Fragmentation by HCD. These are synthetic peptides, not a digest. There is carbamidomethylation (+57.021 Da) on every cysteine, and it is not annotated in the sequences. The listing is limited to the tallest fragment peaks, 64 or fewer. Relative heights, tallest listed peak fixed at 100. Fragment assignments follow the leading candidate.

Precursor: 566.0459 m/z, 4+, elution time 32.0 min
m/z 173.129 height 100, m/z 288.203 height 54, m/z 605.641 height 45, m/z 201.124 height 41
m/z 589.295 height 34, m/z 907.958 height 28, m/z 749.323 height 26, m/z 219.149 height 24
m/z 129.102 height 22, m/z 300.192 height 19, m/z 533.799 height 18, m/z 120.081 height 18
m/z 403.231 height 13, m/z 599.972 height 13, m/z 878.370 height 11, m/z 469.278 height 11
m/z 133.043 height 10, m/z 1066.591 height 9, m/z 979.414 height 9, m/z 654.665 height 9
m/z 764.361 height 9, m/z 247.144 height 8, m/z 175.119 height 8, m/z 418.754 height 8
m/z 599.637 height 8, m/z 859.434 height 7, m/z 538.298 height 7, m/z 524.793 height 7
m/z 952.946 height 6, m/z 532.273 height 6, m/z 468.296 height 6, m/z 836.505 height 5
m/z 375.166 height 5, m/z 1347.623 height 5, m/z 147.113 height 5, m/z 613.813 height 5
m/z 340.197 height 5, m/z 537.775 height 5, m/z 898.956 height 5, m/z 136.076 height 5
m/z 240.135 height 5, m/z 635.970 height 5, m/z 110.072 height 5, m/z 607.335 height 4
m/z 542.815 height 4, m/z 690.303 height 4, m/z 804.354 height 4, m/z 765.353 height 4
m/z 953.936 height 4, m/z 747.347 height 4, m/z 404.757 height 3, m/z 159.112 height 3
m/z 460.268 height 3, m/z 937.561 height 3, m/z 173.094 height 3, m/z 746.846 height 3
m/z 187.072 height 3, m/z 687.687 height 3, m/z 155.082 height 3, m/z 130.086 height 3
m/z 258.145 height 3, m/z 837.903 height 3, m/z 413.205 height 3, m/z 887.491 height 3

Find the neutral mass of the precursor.
(m/z − 1.00728) × 4 = 2260.154 Da.

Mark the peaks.
120.081  Imm-F
133.043  Imm-C(cam)
155.082  PG internal
173.129  a2
175.119  y1
187.072  GE internal
201.124  b2
219.149  VF-CO internal
247.144  VF internal
288.203  y2
300.192  b3
340.197  PGGK internal
375.166  y6 2+
403.231  y3
468.296  PGGKK internal
532.273  y4
589.295  y5
605.641  y17 3+
654.665  y18 3+
687.687  y19 3+
749.323  y6
859.434  y16 2+
878.370  y7
898.956  y17-H2O 2+
907.958  y17 2+
979.414  y8
1347.623  y12

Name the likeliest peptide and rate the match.
SLVFPGGKKPGTITECGEDIR
How sure: high
Could also be: n/a

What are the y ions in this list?
y1, y2, y3, y4, y5, y6, y7, y8, y12, y16, y17, y18 and y19.

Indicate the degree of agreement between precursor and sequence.
By calculation the m/z is 566.0453, which means an error of +1.0 ppm.

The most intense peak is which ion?
m/z 173.129 is a2: the first 2 residues (SL), charge 1+, minus CO.